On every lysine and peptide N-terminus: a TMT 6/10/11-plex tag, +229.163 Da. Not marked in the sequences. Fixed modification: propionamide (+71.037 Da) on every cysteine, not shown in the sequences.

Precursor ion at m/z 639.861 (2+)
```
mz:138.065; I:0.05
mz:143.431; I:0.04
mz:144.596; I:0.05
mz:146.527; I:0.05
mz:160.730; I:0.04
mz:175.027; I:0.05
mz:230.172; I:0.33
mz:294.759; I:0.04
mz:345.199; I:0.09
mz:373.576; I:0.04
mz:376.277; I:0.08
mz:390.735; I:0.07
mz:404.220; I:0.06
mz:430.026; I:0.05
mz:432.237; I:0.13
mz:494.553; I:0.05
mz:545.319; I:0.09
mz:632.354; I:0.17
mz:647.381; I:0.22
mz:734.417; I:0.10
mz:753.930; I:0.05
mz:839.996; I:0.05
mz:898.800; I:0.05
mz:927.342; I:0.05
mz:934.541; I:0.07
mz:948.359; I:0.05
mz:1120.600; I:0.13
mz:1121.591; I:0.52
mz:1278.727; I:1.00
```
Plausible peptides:
- DSLSPCK (confident, 98%)
Calculated monoisotopic mass: 1277.7055 Da
Backbone bonds with an ion: 5 of 6
Taxon: Mus musculus
Precursor neutral mass: 1277.707 Da
Matched peaks: [(376.277, "y1"), (647.381, "y3"), (734.417, "y4"), (934.541, "y6"), (345.199, "b1"), (432.237, "b2"), (545.319, "b3"), (632.354, "b4"), (1278.727, "precursor"), (230.172, "cleaved tag")]

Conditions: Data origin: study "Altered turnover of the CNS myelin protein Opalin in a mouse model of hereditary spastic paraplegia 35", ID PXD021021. The origin of the sample is Mus musculus. Sample conditions: material: brain myelin; mixed conditions: wild type and FA2H knockout at 6, 13 and 17 months. Digest: trypsin. Source instrument: LTQ Orbitrap Velos. Fragment peaks have been charge-reduced to 1+ wherever their charge could be determined.